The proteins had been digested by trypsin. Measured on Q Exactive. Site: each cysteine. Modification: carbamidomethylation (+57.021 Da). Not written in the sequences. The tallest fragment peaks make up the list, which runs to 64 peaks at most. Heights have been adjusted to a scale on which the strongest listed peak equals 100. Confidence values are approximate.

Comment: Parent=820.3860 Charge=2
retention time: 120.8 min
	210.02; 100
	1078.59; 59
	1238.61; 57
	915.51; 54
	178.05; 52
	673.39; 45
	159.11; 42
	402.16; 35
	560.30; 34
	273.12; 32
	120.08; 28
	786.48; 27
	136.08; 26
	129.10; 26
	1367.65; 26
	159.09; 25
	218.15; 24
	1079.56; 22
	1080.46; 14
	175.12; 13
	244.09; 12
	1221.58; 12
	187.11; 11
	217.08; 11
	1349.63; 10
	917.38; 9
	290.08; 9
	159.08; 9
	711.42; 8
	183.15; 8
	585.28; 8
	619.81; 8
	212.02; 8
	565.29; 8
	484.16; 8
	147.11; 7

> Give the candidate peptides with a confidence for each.
TGNECYELLNDLAK - very strong, 99%

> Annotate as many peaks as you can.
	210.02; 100 none
	1078.59; 59 y(9)
	1238.61; 57 y(10)
	915.51; 54 y(8)
	178.05; 52 none
	673.39; 45 y(6)
	159.11; 42 none
	402.16; 35 b(4)
	560.30; 34 y(5)
	273.12; 32 b(3)
	120.08; 28 none
	786.48; 27 y(7)
	136.08; 26 imm. Y
	129.10; 26 y(1)-H2O
	1367.65; 26 y(11)
	159.09; 25 none
	218.15; 24 y(2)
	1079.56; 22 none
	1080.46; 14 b(9)
	175.12; 13 none
	244.09; 12 internal-NE
	1221.58; 12 y(10)-NH3
	187.11; 11 none
	217.08; 11 none
	1349.63; 10 y(11)-H2O
	917.38; 9 none
	290.08; 9 internal-EC
	159.08; 9 b(2)
	711.42; 8 none
	183.15; 8 none
	585.28; 8 none
	619.81; 8 y(10)(2+)
	212.02; 8 none
	565.29; 8 none
	484.16; 8 none
	147.11; 7 y(1)

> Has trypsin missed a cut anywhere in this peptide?
None were missed.